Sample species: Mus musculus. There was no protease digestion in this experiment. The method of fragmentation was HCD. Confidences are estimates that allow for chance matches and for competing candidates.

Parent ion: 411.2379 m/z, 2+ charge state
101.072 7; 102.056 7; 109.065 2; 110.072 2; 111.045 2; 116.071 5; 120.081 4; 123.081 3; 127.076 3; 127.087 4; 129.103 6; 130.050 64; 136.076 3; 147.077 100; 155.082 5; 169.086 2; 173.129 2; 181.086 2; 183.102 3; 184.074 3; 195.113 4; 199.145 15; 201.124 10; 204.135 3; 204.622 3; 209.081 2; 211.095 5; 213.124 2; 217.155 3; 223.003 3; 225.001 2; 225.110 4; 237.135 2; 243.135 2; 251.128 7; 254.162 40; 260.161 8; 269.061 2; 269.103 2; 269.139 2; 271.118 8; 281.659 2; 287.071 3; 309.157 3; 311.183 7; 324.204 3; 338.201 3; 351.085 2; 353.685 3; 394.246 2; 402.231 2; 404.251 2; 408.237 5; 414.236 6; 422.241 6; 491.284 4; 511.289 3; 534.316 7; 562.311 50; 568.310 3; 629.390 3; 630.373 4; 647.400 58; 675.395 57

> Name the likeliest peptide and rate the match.
RPGPPGLQ (95%)

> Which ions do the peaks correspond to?
101.072,imm. Q
127.087,internal-PG-CO
130.050,y1-NH3
147.077,y1
155.082,internal-PG
195.113,internal-PP
204.622,b4(2+)
237.135,b2-NH3
243.135,y2-NH3
254.162,b2
260.161,y2
281.659,b6(2+)
309.157,internal-GPPG
311.183,b3
338.201,b7(2+)
402.231,p-H2O(2+)
408.237,b4
414.236,y4
511.289,y5
534.316,a6
562.311,b6
568.310,y6
647.400,a7
675.395,b7

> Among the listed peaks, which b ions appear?
b2, b3, b4, b6 and b7.

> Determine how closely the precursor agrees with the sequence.
The calculated m/z is 411.2350, so the error is +6.9 ppm.